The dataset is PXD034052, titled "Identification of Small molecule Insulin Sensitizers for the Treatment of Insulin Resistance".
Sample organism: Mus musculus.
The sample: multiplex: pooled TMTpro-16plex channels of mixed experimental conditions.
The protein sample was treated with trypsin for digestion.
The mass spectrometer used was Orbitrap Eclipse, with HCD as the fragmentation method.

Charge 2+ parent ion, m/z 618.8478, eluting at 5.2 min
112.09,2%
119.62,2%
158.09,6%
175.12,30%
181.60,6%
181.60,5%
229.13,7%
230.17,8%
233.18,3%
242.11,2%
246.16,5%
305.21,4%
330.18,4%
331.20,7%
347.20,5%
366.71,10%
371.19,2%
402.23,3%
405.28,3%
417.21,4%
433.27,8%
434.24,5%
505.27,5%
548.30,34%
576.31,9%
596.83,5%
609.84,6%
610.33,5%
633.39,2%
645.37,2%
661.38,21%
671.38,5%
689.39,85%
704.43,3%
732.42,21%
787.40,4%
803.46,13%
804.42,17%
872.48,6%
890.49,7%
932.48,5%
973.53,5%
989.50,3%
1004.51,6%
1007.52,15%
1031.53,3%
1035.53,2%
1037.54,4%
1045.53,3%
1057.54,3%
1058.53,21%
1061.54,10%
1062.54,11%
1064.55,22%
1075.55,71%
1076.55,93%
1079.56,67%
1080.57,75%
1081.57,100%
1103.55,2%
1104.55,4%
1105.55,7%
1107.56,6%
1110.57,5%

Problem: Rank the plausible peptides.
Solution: (+304.21)-QDLAASTAR
How sure: firm, 99%

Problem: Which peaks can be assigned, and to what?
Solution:
112.09 Imm-R-17
158.09 y1-17
175.12 y1
229.13 y2-17
246.16 y2
305.21 intact tag
330.18 y3-17
347.20 y3
371.19 int(DLAA)
405.28 a1
417.21 y4-17
433.27 b1
434.24 y4
505.27 y5
548.30 b2
576.31 y6
609.84 p-18^2
610.33 p-17^2
633.39 a3
661.38 b3
671.38 y7-18
689.39 y7
704.43 a4
732.42 b4
787.40 y8-17
803.46 b5
804.42 y8
872.48 b6-18
890.49 b6
973.53 b7-18

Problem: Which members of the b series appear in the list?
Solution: b1, b2, b3, b4, b5 and b6.

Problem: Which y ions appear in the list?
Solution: y1, y2, y3, y4, y5, y6, y7 and y8.